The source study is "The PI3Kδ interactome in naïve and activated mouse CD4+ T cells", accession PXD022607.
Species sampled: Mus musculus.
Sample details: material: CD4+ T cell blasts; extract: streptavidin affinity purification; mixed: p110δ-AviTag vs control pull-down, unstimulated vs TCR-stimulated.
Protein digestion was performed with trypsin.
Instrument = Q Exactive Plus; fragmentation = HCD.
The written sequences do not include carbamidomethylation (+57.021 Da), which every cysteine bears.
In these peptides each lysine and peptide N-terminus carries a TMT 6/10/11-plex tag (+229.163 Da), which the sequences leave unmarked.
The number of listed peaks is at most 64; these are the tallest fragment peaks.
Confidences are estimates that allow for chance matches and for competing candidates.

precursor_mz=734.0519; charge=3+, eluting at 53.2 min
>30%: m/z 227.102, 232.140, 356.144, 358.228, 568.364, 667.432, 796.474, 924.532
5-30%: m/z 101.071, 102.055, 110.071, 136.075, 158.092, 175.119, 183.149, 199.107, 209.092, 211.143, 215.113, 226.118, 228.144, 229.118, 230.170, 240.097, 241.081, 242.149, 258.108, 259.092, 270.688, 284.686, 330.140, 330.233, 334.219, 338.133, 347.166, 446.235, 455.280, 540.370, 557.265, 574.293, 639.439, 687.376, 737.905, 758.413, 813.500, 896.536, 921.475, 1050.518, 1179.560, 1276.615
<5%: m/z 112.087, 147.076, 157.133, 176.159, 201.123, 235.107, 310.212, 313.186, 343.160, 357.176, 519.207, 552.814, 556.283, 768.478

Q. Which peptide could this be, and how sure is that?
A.
* QPLVEQPEEYALQVN[Deamidated]GR 99%

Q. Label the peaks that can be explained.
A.
232.140 → y2
358.228 → b1
568.364 → b3
667.432 → b4
227.102 → internal PE
356.144 → internal PEE
924.532 → b6
796.474 → b5
199.107 → internal PE-28
136.075 → imm(Y)
758.413 → y7
687.376 → y6
347.166 → y3
1276.615 → y11
240.097 → internal EQ-18
102.055 → imm(E)
921.475 → y8
574.293 → y5
230.170 → whole tag
175.119 → y1
101.071 → imm(Q)
446.235 → y4
330.233 → a1
1050.518 → y9
540.370 → a3
229.118 → internal VE
209.092 → internal PE-18
158.092 → y1-17
259.092 → internal EE
455.280 → b2
241.081 → internal EE-18
258.108 → internal EQ
639.439 → a4
242.149 → internal LQ
211.143 → internal PL
338.133 → internal PEE-18
226.118 → internal QP
1179.560 → y10
215.113 → y2-17
896.536 → a6
330.140 → y3-17
183.149 → internal PL-28
557.265 → y5-17
519.207 → internal PEEY
201.123 → internal VE-28
768.478 → a5
313.186 → internal ALQ
235.107 → internal YA
343.160 → internal QVN[Deamidated]
310.212 → internal PLV
357.176 → internal VEQ
112.087 → imm(R-17)

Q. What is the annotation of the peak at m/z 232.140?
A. m/z 232.140 is due to y2, that is, the last 2 residues (GR), charge 1+.

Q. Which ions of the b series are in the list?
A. b1, b2, b3, b4, b5 and b6.

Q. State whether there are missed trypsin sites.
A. None.